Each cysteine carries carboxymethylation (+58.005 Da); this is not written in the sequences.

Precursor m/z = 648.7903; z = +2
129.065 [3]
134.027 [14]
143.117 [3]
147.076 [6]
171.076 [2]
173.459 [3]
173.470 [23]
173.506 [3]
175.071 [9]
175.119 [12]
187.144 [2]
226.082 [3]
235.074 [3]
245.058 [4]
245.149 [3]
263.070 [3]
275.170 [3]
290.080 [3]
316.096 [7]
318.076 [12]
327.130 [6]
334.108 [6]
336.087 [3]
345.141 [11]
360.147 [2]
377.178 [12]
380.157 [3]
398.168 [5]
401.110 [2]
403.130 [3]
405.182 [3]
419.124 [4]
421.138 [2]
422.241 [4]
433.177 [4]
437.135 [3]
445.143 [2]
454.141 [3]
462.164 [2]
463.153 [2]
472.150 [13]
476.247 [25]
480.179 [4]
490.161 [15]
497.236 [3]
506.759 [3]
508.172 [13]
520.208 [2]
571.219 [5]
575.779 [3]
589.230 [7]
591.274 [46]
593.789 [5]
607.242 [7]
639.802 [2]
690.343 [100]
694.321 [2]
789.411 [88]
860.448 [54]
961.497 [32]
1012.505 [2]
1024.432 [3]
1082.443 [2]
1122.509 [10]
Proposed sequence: SSCTAVVDVSDR
Est. probability: 0.99
PTMs: only the fixed ones
Elemental formula: C50H85N15O23S
Theoretical neutral mass: 1295.5663 Da
Precursor mass error: -0.2 ppm
Share of listed intensity explained: 75%
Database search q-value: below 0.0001
Precursor neutral mass: 1295.566 Da
Stretches of unproven order: S10-D11
Fragment annotation:
| m/z | ion |
|---|---|
| 175.119 | y_1 |
| 377.178 | y_3 |
| 476.247 | y_4 |
| 591.274 | y_5 |
| 690.343 | y_6 |
| 789.411 | y_7 |
| 860.448 | y_8 |
| 961.497 | y_9 |
| 1122.509 | y_10 |
| 175.071 | b_2 |
| 336.087 | b_3 |
| 437.135 | b_4 |
| 508.172 | b_5 |
| 607.242 | b_6 |
| 318.076 | b_3-H2O |
| 419.124 | b_4-H2O |
| 490.161 | b_5-H2O |
| 589.230 | b_6-H2O |
| 147.076 | a_2 |
| 480.179 | a_5 |
| 235.074 | int. CT-CO |
| 245.058 | int. CT-H2O |
| 263.070 | int. CT |
| 316.096 | int. CTA-H2O |
| 334.108 | int. CTA |
| 421.138 | int. SCTA |
| 433.177 | int. CTAV |

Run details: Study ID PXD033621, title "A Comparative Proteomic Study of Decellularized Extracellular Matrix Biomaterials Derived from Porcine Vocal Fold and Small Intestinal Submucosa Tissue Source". Sample source (organism): Sus scrofa. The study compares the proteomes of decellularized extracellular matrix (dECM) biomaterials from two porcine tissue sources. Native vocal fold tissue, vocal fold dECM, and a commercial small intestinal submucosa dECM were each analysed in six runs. Conditions of this sample: material: vocal fold; treatment: decellularized. The peptides result from digestion with trypsin. Instrument = Orbitrap Fusion.